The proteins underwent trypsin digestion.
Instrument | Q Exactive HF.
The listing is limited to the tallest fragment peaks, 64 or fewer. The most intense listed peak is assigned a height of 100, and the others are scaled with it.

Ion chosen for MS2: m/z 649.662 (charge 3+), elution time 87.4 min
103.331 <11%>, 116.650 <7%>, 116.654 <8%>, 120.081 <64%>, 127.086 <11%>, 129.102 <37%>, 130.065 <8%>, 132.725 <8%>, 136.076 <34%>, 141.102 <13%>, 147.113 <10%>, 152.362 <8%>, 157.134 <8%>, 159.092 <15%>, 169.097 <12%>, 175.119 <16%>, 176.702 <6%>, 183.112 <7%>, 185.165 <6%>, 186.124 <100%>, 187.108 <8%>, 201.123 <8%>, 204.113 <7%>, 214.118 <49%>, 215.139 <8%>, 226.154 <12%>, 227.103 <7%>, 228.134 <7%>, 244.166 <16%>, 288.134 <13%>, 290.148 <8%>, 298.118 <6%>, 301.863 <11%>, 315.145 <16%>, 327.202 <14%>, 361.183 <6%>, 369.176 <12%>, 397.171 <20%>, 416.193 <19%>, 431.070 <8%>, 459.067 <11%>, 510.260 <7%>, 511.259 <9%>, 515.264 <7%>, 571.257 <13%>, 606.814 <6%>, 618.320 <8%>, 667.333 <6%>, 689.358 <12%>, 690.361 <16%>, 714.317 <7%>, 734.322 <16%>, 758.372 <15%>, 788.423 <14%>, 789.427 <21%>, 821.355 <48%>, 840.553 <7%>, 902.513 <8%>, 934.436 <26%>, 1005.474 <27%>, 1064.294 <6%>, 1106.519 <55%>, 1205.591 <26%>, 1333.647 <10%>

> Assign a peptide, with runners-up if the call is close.
NVITWQVTAISYGSHDR
Estimated confidence: almost certain, 99%

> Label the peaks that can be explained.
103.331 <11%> ?, 116.650 <7%> ?, 116.654 <8%> ?, 120.081 <64%> ?, 127.086 <11%> ?, 129.102 <37%> ?, 130.065 <8%> ?, 132.725 <8%> ?, 136.076 <34%> Imm-Y, 141.102 <13%> ?, 147.113 <10%> ?, 152.362 <8%> ?, 157.134 <8%> ?, 159.092 <15%> Imm-W, 169.097 <12%> ?, 175.119 <16%> y1, 176.702 <6%> ?, 183.112 <7%> int. VT-H2O, 185.165 <6%> ?, 186.124 <100%> a2, 187.108 <8%> ?, 201.123 <8%> int. VT, 204.113 <7%> ?, 214.118 <49%> b2, 215.139 <8%> int. IT, 226.154 <12%> ?, 227.103 <7%> ?, 228.134 <7%> int. QV, 244.166 <16%> ?, 288.134 <13%> int. TW, 290.148 <8%> y2, 298.118 <6%> ?, 301.863 <11%> ?, 315.145 <16%> int. WQ, 327.202 <14%> b3, 361.183 <6%> ?, 369.176 <12%> ?, 397.171 <20%> ?, 416.193 <19%> int. TWQ, 431.070 <8%> ?, 459.067 <11%> ?, 510.260 <7%> ?, 511.259 <9%> ?, 515.264 <7%> int. TWQV, 571.257 <13%> y5, 606.814 <6%> ?, 618.320 <8%> ?, 667.333 <6%> y12 2+, 689.358 <12%> ?, 690.361 <16%> ?, 714.317 <7%> ?, 734.322 <16%> y6, 758.372 <15%> ?, 788.423 <14%> ?, 789.427 <21%> ?, 821.355 <48%> y7, 840.553 <7%> ?, 902.513 <8%> ?, 934.436 <26%> y8, 1005.474 <27%> y9, 1064.294 <6%> ?, 1106.519 <55%> y10, 1205.591 <26%> y11, 1333.647 <10%> y12

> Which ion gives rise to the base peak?
The identity of the m/z 186.124 peak is a2: the first 2 residues (NV), charge 1+, minus CO.

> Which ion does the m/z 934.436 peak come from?
You are looking at y8 at m/z 934.436, which corresponds to the last 8 residues (ISYGSHDR), charge 1+.

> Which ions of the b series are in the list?
b2 and b3.